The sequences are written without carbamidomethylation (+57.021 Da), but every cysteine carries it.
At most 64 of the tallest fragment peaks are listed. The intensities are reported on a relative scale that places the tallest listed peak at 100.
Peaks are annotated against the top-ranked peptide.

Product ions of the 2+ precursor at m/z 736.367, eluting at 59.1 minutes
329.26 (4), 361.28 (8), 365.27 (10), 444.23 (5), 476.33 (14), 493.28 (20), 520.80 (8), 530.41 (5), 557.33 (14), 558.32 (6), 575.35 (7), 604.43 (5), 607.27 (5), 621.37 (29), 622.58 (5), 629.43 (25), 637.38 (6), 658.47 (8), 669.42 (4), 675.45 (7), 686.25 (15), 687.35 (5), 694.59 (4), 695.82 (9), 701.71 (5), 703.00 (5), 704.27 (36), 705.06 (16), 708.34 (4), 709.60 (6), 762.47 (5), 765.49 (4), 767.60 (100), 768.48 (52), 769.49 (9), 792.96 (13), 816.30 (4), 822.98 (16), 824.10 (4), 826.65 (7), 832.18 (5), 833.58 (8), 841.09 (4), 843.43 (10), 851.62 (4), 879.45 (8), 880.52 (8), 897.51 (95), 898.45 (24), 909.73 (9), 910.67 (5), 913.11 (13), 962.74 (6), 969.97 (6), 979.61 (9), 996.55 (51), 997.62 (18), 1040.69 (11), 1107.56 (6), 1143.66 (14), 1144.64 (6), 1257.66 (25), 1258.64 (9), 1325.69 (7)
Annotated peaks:
* 365.27 = y3 +AM(+15.99)K
* 493.28 = y4 +Q
* 621.37 = y5 +Q
* 768.48 = y6 +F
* 897.51 = y7 +E
* 996.55 = y8 +V
* 1143.66 = y9 +F
* 1257.66 = y10 +N
* 629.43 = y10 2+
* 329.26 = b3 +TIN
* 476.33 = b4 +F
* 575.35 = b5 +V
* 704.27 = b6 +E
* 851.62 = b7 +F
* 979.61 = b8 +Q
* 1107.56 = b9 +Q
* 1325.69 = b11 +AM(+15.99)
* 604.43 = y5-NH3
* 879.45 = y7-H2O
* 557.33 = b5-H2O
* 833.58 = b7-H2O
* 769.49 = y6 isotope
* 898.45 = y7 isotope
* 997.62 = y8 isotope
* 1144.64 = y9 isotope
* 1258.64 = y10 isotope
Candidates:
- TINFVEFQQAM(+15.99)K: high
Modifications: oxidation on M11; Molecular formula: C66H102N16O20S; Calculated mass: 1470.7177 Da; Bond coverage: 9 of 11; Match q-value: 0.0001; From protein: Tubulin polymerization promoting protein family member 2 (TPPP2, A0A8V0YA00); Position in protein: 63-74; Species: Gallus gallus; Observed mass: 1470.719 Da; Stretches of unproven order: T1-I2, A10-M11

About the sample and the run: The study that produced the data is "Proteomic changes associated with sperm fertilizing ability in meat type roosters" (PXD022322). The biological material was derived from Gallus gallus. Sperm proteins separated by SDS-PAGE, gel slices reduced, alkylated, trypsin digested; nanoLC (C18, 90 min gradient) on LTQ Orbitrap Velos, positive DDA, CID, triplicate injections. The sample: material: spermatozoa. The sample was digested using trypsin. Acquisition instrument: LTQ Orbitrap Velos. Fragments were measured at unit resolution, so match them within 0.5 m/z.